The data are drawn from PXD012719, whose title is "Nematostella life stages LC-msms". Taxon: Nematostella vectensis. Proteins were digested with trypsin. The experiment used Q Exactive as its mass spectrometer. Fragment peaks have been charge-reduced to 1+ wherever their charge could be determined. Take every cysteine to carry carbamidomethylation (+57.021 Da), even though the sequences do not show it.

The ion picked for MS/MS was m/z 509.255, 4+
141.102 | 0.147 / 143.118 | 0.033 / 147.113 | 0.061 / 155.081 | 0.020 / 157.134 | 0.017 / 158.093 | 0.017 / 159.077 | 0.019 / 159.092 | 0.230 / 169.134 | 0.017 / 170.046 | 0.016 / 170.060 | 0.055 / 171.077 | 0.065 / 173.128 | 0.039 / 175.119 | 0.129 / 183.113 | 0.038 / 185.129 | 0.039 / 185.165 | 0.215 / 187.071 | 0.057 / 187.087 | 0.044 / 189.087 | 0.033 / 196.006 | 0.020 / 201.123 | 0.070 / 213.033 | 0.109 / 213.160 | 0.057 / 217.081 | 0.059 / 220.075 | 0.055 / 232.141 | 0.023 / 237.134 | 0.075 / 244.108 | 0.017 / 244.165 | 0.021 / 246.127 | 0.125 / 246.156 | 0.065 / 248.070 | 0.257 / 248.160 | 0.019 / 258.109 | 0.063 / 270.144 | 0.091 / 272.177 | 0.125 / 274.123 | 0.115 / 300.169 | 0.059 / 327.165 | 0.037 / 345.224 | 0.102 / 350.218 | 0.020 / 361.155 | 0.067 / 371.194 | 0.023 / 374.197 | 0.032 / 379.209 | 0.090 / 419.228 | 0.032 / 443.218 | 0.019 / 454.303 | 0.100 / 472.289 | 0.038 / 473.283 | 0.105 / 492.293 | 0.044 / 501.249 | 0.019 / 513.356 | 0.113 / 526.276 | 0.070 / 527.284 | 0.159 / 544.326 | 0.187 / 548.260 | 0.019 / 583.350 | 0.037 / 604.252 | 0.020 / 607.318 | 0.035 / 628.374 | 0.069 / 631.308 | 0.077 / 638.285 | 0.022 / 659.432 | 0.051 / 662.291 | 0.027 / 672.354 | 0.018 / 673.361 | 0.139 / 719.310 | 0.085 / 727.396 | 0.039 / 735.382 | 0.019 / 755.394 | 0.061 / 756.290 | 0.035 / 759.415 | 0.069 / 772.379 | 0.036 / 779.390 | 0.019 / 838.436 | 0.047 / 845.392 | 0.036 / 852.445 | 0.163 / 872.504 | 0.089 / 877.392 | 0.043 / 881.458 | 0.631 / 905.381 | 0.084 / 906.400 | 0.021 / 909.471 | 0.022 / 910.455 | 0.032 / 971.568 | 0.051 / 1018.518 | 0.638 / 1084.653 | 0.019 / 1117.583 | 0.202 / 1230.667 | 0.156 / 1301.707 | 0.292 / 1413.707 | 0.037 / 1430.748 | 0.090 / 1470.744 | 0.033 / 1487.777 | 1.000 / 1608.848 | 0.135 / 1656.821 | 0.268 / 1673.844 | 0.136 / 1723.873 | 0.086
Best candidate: SCLWGEALVHHAEAQVAR
Posterior probability: 0.99
Modified residues: only the fixed ones | Chemical formula: C88H136N28O26S | Theoretical neutral mass: 2032.9901 Da | Bonds covered: 15 of 17 | Species: Nematostella vectensis
Fragment ions: {"y14": 1487.78, "y9": 1018.52, "y8": 881.46, "y12": 1301.71, "y15-NH3": 1656.82, "b2": 248.07, "immonium W": 159.09, "internal LV-CO": 185.17, "y10": 1117.58, "y5": 544.33, "y11": 1230.67, "y6": 673.36, "y15": 1673.84, "y1": 175.12, "internal LW-CO": 272.18, "internal CL-CO": 246.13, "internal CL": 274.12, "y4": 473.28, "y3": 345.22, "y13": 1430.75, "internal VH": 237.13, "b3": 361.16, "y2": 246.16, "internal GEA": 258.11, "internal LW": 300.17, "internal GE": 187.07, "internal LV": 213.16, "a2": 220.08, "internal AL": 185.13, "b15^2+": 845.39, "y11-NH3^2+": 607.32, "y14-NH3": 1470.74, "internal GEAL": 371.19, "internal LVH": 350.22, "b5": 604.25, "y14-H2O^2+": 735.38, "internal GE-CO": 159.08, "y9-NH3^2+": 501.25, "internal AL-CO": 157.13, "y1-NH3": 158.09, "internal WG": 244.11}